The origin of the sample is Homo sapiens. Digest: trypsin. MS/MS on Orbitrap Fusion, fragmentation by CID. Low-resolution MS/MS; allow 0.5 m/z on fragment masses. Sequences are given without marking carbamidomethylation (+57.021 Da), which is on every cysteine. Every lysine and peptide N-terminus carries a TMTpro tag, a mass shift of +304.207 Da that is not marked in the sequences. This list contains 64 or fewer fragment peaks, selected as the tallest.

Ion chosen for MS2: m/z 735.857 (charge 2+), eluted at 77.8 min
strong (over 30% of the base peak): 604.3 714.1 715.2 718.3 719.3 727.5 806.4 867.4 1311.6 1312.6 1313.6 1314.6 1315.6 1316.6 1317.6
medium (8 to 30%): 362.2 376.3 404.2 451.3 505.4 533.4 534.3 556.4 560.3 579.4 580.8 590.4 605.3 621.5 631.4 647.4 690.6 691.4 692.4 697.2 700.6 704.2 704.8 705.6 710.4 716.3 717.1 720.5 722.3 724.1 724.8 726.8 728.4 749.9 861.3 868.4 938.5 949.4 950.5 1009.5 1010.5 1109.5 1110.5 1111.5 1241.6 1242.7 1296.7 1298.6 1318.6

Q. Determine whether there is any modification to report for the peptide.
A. The answer is no.

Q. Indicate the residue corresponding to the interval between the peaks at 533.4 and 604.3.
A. The residue matching the gap of 70.9 is alanine (A), residue mass 71.0.

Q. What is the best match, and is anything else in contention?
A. GCSEEAATWR (confidence 99%)

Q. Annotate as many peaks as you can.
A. 533.4: y4 | 604.3: y5 | 949.4: y8 | 1109.5: y9 | 362.2: b1 | 867.4: b5 | 938.5: b6 | 1009.5: b7 | 1110.5: b8 | 1296.7: b9 | 710.4: a4 | 726.8: prec-18^2 | 605.3: y5 M+1 | 868.4: b5 M+1 | 1010.5: b7 M+1

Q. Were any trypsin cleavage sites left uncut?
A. Missed cleavages: none.

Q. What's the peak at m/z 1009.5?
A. The signal at m/z 1009.5 is annotated b7: the first 7 residues (GCSEEAA), charge 1+.

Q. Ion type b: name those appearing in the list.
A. b1, b5, b6, b7, b8 and b9.

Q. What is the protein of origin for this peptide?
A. Transmembrane protein 201 (TMEM201, Q5SNT2), residues 625 to 634.